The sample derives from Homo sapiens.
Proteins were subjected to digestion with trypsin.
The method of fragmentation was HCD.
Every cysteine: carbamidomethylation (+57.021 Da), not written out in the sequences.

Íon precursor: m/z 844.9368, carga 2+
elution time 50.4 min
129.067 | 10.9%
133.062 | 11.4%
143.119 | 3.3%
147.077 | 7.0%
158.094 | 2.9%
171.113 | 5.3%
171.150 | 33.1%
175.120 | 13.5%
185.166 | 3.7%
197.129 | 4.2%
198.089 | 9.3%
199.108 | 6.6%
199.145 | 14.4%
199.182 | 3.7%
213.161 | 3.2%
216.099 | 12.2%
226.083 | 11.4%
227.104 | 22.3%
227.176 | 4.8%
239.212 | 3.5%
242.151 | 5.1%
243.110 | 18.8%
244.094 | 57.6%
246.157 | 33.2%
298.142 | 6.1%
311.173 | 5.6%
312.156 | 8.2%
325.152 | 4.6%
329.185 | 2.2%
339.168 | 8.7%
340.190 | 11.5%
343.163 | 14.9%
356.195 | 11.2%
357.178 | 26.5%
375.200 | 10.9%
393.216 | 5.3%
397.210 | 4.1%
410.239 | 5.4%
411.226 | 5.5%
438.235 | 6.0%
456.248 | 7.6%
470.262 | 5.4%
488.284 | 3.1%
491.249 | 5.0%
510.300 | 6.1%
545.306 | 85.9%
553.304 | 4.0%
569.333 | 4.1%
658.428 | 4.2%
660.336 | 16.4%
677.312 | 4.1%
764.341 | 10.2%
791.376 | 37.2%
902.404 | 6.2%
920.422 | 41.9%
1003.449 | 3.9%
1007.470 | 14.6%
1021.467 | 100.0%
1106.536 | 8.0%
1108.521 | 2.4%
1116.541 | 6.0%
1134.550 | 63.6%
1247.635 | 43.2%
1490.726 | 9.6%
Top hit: VVN[+0.9840]QLLTEMDGLEAR
Conf.: possible, 60%
Other candidates: VVNQ[+0.9840]LLTEMDGLEAR [possible, 40%]
Source protein: Nuclear valosin-containing protein-like (NVL, O15381)
Organism: Homo sapiens
Measured neutral mass: 1687.859 Da
Ion assignments (top candidate):
mz,ion
175.120,y1
246.157,y2
375.200,y3
488.284,y4
545.306,y5
660.336,y6
791.376,y7
920.422,y8
1021.467,y9
1134.550,y10
1247.635,y11
1490.726,y13
199.145,b2
158.094,y1-NH3
902.404,y8-H2O
1003.449,y9-H2O
1116.541,y10-H2O
171.150,a2
143.119,internal-GL-CO
171.113,internal-GL
199.182,internal-LL-CO
216.099,internal-N[+0.9840]Q-CO
227.176,internal-LL
242.151,internal-QL
244.094,internal-N[+0.9840]Q
343.163,internal-VN[+0.9840]Q
357.178,internal-N[+0.9840]QL
456.248,internal-VN[+0.9840]QL
470.262,internal-N[+0.9840]QLL